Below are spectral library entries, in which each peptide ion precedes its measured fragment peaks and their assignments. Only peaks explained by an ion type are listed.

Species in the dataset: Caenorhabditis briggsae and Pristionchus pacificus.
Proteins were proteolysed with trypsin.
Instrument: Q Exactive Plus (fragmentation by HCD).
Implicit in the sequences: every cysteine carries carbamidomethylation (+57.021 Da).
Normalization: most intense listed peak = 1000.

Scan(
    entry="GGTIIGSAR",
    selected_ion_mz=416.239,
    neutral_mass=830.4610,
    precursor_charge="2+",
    msms=[(74.06, 113, "imm(T)"), (86.10, 903, "imm(L/I)"), (87.06, 33, "a2"), (115.05, 27, "b2"), (143.12, 86, "internal IG-28"), (159.08, 28, "internal GT"), (171.11, 46, "internal IG"), (175.12, 152, "y1"), (187.14, 149, "internal TI-28"), (188.10, 52, "a3"), (197.13, 118, "internal TI-18"), (198.09, 114, "b3-18"), (199.18, 67, "internal II-28"), (215.14, 66, "internal TI"), (216.10, 246, "b3"), (227.17, 48, "internal II"), (246.16, 33, "y2"), (301.19, 94, "a4"), (308.69, 28, "y6(2+)"), (311.17, 250, "b4-18"), (329.18, 151, "b4"), (333.19, 40, "y3"), (350.21, 49, "y7-18(2+)"), (378.72, 54, "y8-18(2+)"), (390.21, 828, "y4"), (407.23, 68, "precursor-18(2+)"), (407.72, 40, "precursor-17(2+)"), (424.25, 34, "b5-18"), (503.29, 1000, "y5"), (616.38, 173, "y6")]
)
Estimated confidence: high

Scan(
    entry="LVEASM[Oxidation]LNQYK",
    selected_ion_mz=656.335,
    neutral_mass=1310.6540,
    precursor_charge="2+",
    msms=[(102.06, 23, "imm(E)"), (129.10, 45, "y1-18"), (130.09, 33, "y1-17"), (136.08, 19, "imm(Y)"), (147.11, 109, "y1"), (173.09, 32, "internal EA-28"), (183.08, 23, "internal EA-18"), (185.16, 1000, "a2"), (201.09, 31, "internal EA"), (201.12, 40, "internal VE-28"), (213.16, 539, "b2"), (229.12, 54, "internal VE"), (300.15, 27, "internal VEA"), (310.18, 87, "y2"), (342.20, 133, "b3"), (406.70, 21, "y6(2+)"), (413.24, 27, "b4"), (420.22, 17, "y3-18"), (421.21, 17, "y3-17"), (438.24, 43, "y3"), (450.22, 34, "y7(2+)"), (476.73, 17, "y8-18(2+)"), (535.25, 23, "y4-17"), (541.25, 24, "y9-18(2+)"), (550.26, 24, "y9(2+)"), (552.28, 117, "y4"), (599.79, 29, "y10(2+)"), (648.33, 16, "y5-17"), (665.36, 78, "y5"), (812.40, 60, "y6"), (835.43, 49, "y7-64"), (899.43, 170, "y7"), (906.47, 60, "y8-64"), (970.47, 212, "y8"), (1035.51, 129, "y9-64"), (1081.50, 47, "y9-18"), (1099.51, 427, "y9"), (1198.58, 40, "y10")]
)
Estimated confidence: high

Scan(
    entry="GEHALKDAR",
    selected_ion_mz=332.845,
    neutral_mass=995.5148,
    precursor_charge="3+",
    msms=[(84.05, 139, "imm(E-18)"), (84.08, 747, "imm(K-17)"), (86.10, 196, "imm(L/I)"), (102.06, 357, "imm(E)"), (110.07, 704, "imm(H)"), (112.09, 70, "imm(R-17)"), (158.09, 68, "y1-17"), (159.08, 521, "a2"), (175.12, 307, "y1"), (181.11, 86, "internal HA-28"), (187.07, 164, "b2"), (209.10, 214, "internal HA"), (236.63, 113, "y4-17(2+)"), (246.16, 1000, "y2"), (270.82, 363, "y7(3+)"), (301.68, 91, "y5(2+)"), (306.12, 75, "b3-18"), (324.13, 237, "b3"), (326.84, 123, "precursor-18(3+)"), (327.17, 146, "precursor-17(3+)"), (337.20, 171, "y6(2+)"), (361.18, 788, "y3"), (367.17, 73, "a4"), (395.17, 404, "b4"), (405.73, 639, "y7(2+)"), (489.28, 127, "y4"), (508.25, 116, "b5"), (602.36, 113, "y5"), (673.40, 106, "y6")]
)
Estimated confidence: high

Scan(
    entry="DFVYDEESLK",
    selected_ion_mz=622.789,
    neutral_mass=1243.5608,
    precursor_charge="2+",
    msms=[(86.10, 225, "imm(L/I)"), (88.04, 32, "a1"), (102.06, 24, "imm(E)"), (120.08, 162, "imm(F)"), (129.10, 71, "y1-18"), (130.09, 25, "y1-17"), (136.08, 100, "imm(Y)"), (147.11, 77, "y1"), (173.13, 45, "internal SL-28"), (201.12, 24, "internal SL"), (235.11, 1000, "a2"), (263.10, 843, "b2"), (347.23, 61, "y3"), (362.17, 132, "b3"), (442.21, 23, "y7(2+)"), (476.27, 31, "y4"), (605.32, 85, "y5"), (720.34, 241, "y6"), (883.41, 682, "y7"), (982.47, 355, "y8")]
)
Estimated confidence: high

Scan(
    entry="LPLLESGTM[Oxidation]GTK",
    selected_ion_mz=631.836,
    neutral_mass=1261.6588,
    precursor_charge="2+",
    msms=[(129.10, 212, "y1-18"), (147.11, 142, "y1"), (183.15, 576, "a2"), (199.18, 140, "internal LL-28"), (211.14, 776, "b2"), (227.18, 82, "internal LL"), (324.23, 392, "b3"), (409.32, 80, "a4"), (437.31, 97, "b4"), (453.27, 98, "internal PLLE"), (543.30, 170, "y11-64(2+)"), (566.36, 66, "b5"), (575.29, 1000, "y11(2+)"), (599.84, 217, "precursor-64(2+)"), (622.83, 61, "precursor-18(2+)"), (697.32, 244, "y7"), (762.36, 120, "y8-64"), (808.36, 62, "y8-18"), (826.36, 382, "y8"), (875.45, 106, "y9-64"), (939.45, 430, "y9"), (988.53, 70, "y10-64"), (1052.53, 345, "y10")]
)
Estimated confidence: high

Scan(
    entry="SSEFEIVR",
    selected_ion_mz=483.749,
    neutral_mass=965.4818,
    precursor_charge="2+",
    msms=[(72.08, 331, "imm(V)"), (84.05, 139, "imm(E-18)"), (86.10, 848, "imm(L/I)"), (102.06, 709, "imm(E)"), (120.08, 377, "imm(F)"), (147.08, 683, "a2"), (157.06, 345, "b2-18"), (175.07, 653, "b2"), (175.12, 410, "y1"), (189.09, 119, "internal SE-28"), (199.07, 107, "internal SE-18"), (213.16, 38, "internal IV"), (217.08, 143, "internal SE"), (249.12, 94, "internal EF-28"), (259.11, 43, "internal EF-18"), (274.19, 265, "y2"), (277.12, 77, "internal EF"), (286.10, 384, "b3-18"), (304.11, 154, "b3"), (332.19, 45, "y5(2+)"), (387.27, 317, "y3"), (431.23, 48, "y7-18(2+)"), (474.74, 47, "precursor-18(2+)"), (475.24, 56, "precursor-18(2+)+i"), (516.32, 448, "y4"), (663.38, 1000, "y5"), (774.41, 118, "y6-18"), (792.42, 589, "y6"), (861.44, 40, "y7-18"), (879.45, 62, "y7")]
)
Estimated confidence: high